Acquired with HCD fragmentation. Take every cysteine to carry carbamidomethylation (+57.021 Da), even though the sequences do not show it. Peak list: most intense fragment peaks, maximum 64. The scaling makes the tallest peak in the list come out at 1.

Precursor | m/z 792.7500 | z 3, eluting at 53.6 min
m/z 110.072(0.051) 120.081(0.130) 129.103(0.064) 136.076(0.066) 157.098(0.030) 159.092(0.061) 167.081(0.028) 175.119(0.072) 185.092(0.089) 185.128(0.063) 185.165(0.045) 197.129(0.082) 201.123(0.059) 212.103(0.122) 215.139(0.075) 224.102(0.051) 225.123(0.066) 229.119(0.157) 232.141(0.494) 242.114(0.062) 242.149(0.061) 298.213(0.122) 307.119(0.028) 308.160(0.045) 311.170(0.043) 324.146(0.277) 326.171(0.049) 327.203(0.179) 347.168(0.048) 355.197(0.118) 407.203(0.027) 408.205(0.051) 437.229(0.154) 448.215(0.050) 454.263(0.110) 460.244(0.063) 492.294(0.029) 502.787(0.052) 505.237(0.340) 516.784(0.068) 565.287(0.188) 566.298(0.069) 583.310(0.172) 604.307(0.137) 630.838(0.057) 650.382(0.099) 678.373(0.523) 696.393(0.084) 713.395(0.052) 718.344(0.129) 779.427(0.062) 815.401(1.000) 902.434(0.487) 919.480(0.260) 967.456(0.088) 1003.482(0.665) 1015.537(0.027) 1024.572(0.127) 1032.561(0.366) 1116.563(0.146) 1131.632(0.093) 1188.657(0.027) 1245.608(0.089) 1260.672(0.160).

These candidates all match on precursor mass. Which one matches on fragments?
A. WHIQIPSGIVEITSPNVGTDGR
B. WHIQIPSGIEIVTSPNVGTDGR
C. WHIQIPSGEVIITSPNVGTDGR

A, WHIQIPSGIVEITSPNVGTDGR. Totals of matched b and y ions: 25 for A, 20 for B and 21 for C.

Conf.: near certain
Peak labels: y1 (175.119), y2 (232.141), y3 (347.168), y4 (448.215), y5 (505.237), y6 (604.307), y7 (718.344), y8 (815.401), y8 2+ (408.205), y9 (902.434), y10 (1003.482), y11 (1116.563), y12 (1245.608), b2 (324.146), b3 (437.229), b4 (565.287), b5 (678.373), b8 (919.480), b8 2+ (460.244), b9 (1032.561), b9 2+ (516.784), b10 (1131.632), b11 (1260.672), b11 2+ (630.838), b19 2+ (1015.537), a5 (650.382), internal-VG-CO (129.103), internal-VG (157.098), internal-PS-H2O (167.081), internal-PS (185.092), internal-IT-H2O (197.129), internal-VE-CO (201.123), internal-PN (212.103), internal-IT (215.139), internal-PSG-H2O (224.102), internal-VE (229.119), internal-PSG (242.114), internal-IQ (242.149), internal-PNV (311.170), internal-IPSG (355.197), internal-PSGIV (454.263), internal-HIQI (492.294), internal-PSGIVE (583.310), immonium H (110.072), immonium W (159.092)